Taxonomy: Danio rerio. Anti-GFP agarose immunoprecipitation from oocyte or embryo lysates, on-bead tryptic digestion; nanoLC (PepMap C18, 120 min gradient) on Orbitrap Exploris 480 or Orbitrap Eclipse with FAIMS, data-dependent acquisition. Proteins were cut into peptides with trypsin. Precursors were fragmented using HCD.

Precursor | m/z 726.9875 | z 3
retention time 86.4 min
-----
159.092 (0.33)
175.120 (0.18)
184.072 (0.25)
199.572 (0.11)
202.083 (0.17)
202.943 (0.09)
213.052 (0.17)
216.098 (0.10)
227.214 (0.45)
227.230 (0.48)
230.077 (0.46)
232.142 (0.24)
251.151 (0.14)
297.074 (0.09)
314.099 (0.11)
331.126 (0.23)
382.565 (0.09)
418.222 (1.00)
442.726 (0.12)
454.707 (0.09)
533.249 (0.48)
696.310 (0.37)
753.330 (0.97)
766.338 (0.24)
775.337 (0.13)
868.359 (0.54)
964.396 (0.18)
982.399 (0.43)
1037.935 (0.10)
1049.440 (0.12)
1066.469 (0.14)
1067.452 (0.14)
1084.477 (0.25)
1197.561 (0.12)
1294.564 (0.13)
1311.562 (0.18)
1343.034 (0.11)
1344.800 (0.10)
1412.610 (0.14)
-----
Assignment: NDTWLHTSELNDGYDWGR (prob. 99%)
Mods: none
Molecular formula: C95H131N27O33
Calculated monoisotopic mass: 2177.9403 Da
Backbone bonds with an ion: 14 of 17
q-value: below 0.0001
Residues whose order the peaks leave open: N1-D2, W4-L5, S8-E9
What each peak is: immonium W at 159.092 | y1+ at 175.120 | a2+ at 202.083 | b2-NH3+ at 213.052 | b2+ at 230.077 | y2+ at 232.142 | internal LH at 251.151 | b3-NH3+ at 314.099 | b3+ at 331.126 | y3+ at 418.222 | y4+ at 533.249 | y5+ at 696.310 | y6+ at 753.330 | y13-H2O++ at 766.338 | y13++ at 775.337 | y7+ at 868.359 | y8-H2O+ at 964.396 | y8+ at 982.399 | b9-H2O+ at 1066.469 | b9-NH3+ at 1067.452 | b9+ at 1084.477 | b10+ at 1197.561 | b11-NH3+ at 1294.564 | y11+ at 1311.562 | y12+ at 1412.610